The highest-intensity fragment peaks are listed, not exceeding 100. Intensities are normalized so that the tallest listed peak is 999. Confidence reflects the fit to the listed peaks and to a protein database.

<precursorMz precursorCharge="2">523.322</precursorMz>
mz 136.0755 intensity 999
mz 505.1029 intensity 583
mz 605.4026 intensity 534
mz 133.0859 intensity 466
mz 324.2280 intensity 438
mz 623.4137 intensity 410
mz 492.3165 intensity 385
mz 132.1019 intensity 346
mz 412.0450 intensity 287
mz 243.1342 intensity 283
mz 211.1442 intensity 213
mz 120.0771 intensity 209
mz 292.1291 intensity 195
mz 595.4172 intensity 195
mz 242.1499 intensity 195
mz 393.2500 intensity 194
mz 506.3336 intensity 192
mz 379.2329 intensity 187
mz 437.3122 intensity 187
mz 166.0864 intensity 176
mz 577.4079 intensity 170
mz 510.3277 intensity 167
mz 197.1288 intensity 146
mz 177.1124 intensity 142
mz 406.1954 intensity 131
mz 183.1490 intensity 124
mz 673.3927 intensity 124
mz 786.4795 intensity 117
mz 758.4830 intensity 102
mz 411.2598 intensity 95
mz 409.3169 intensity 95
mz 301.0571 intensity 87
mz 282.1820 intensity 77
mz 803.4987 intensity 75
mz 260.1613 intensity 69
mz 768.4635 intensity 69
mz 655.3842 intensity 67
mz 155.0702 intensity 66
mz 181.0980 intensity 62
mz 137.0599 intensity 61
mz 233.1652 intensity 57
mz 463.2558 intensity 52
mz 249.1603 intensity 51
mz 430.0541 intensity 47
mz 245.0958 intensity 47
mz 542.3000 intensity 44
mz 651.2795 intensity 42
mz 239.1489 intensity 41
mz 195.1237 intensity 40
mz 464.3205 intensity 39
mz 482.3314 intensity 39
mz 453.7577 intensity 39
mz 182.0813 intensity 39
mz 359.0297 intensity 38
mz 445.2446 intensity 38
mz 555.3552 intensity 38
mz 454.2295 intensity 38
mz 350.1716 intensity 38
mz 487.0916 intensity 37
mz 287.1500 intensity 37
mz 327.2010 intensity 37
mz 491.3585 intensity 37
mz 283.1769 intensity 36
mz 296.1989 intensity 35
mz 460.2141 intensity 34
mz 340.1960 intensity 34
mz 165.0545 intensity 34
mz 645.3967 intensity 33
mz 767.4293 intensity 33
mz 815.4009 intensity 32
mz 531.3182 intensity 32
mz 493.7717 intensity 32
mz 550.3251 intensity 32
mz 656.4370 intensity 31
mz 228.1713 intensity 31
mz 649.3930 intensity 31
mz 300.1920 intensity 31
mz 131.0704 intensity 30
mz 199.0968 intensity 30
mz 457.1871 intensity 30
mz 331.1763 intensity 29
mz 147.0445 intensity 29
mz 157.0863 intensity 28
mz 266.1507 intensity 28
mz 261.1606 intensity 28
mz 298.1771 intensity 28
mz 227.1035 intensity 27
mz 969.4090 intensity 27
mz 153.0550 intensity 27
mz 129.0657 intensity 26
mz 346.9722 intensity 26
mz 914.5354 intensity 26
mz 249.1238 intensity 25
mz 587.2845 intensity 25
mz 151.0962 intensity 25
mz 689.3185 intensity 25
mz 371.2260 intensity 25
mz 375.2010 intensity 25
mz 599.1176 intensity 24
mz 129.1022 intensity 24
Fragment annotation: y1 132.1019 | immonium Y 136.0755 | a2 183.1490 | b2 211.1442 | y2-H2O 242.1499 | y2-NH3 243.1342 | y2 260.1613 | int. LSV-H2O 282.1820 | int. LSV 300.1920 | b3 324.2280 | int. SVY 350.1716 | y3-NH3 406.1954 | a4 409.3169 | int. PLLS 411.2598 | b4 437.3122 | int. LSVY 463.2558 | b5-H2O 506.3336 | int. PLLSV 510.3277 | a6 595.4172 | b6-H2O 605.4026 | b6 623.4137 | int. PLLSVY 673.3927 | a7 758.4830 | b7-H2O 768.4635 | b7 786.4795 | b8 914.5354
Interpretation: LPLLSVYQL (very strong)
Mods: none; Backbone bonds with an ion: 6 of 8; Protein match: Nucleoporin NUP188 (NUP188, Q5SRE5); Species: Homo sapiens; Precursor neutral mass: 1044.629 Da; Order taken from the database: L1-P2, S5-V6

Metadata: The sample was sourced from Homo sapiens. Conditions of this sample: strain: C1R.B*35:01; material: B-lymphoblastoid cells; genotype: transfected with HLA-B*35:01; treatment: uninfected; extract: HLA class I peptides immunopurified with W6/32 antibody; fraction: pool 4. Prep note: protease digestion skipped. Spectra from Q Exactive.